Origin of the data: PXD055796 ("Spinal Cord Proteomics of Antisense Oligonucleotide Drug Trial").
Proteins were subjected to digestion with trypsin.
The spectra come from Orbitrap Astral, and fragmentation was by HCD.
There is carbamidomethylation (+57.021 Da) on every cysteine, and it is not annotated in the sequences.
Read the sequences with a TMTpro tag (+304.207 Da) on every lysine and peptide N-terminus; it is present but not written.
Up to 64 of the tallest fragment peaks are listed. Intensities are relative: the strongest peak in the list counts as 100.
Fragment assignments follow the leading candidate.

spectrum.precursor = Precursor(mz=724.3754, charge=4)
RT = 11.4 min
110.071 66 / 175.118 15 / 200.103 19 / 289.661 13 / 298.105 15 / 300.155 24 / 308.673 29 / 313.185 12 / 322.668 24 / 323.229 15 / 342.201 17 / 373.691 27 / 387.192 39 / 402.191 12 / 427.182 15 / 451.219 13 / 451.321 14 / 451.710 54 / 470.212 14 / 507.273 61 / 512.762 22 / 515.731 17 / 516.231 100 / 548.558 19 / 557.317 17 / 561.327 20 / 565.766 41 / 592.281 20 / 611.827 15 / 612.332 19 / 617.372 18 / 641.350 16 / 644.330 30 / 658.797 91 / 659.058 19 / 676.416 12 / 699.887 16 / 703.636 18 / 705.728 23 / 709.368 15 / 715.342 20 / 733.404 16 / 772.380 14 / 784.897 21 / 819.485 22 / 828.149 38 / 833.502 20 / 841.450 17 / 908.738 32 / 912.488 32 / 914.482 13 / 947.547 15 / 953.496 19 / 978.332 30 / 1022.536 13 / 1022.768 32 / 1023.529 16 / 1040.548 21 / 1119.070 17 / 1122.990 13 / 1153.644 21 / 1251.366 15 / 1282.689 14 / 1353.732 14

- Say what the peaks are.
  immonium H = 110.071, y1 = 175.118, int. AQ = 200.103, int. EVA = 300.155, int. LAQ = 313.185, b3^2 = 322.668, int. DLL = 342.201, b4^2 = 387.192, b5^2 = 451.710, b2 = 507.273, b6^2 = 516.231, b7^2 = 565.766, b8-18^2 = 592.281, y11^2 = 641.350, b3 = 644.330, b9^2 = 658.797, b10^2 = 715.342, y13^2 = 733.404, y7 = 841.450, y8 = 912.488, y9-18 = 1022.536, y9-17 = 1023.529, y9 = 1040.548, y10 = 1153.644

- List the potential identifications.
  SN[+0.9840]HEEEVADLLAQIQASHITVER
Estimated probability: 98%

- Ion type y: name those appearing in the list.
  y1, y7, y8, y9, y10, y11 and y13.

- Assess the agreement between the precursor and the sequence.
  The computed m/z is 724.3758; the error is therefore -0.6 ppm.